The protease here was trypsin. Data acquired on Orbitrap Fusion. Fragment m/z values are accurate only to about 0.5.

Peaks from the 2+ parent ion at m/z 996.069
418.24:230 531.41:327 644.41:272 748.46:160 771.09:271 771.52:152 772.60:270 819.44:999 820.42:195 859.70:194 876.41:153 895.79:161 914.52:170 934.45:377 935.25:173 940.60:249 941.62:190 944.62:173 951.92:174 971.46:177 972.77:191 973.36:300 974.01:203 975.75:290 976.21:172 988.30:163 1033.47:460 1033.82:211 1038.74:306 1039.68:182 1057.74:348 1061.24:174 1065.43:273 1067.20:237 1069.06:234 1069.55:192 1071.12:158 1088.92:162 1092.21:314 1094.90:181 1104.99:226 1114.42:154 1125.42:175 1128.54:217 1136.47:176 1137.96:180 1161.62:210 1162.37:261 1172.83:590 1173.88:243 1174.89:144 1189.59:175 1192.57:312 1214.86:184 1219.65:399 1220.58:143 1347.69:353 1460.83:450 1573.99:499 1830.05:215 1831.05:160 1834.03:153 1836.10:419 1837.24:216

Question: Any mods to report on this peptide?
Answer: Yes. Mods: a TMTpro tag on the N-terminus.

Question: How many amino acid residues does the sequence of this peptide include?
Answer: Its length is 15 residues.

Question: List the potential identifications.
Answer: [TMTpro]-LLLQSVVDANMNTLR (prob. 0.99)

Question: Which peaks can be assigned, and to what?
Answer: y7 (819.44); b8 (1172.83); y14 (1573.99); y9 (1033.47); y13 (1460.83); y11 (1219.65); y8 (934.45); y12 (1347.69); b7 (1057.74); b2 (531.41); b3 (644.41); b4 (772.60); b6-H2O (940.60); b8 isotope (1173.88); b1 (418.24); y7 isotope (820.42); b5 (859.70); y8 isotope (935.25); y6 (748.46); y11 isotope (1220.58)

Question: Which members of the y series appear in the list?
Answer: y6, y7, y8, y9, y11, y12, y13 and y14.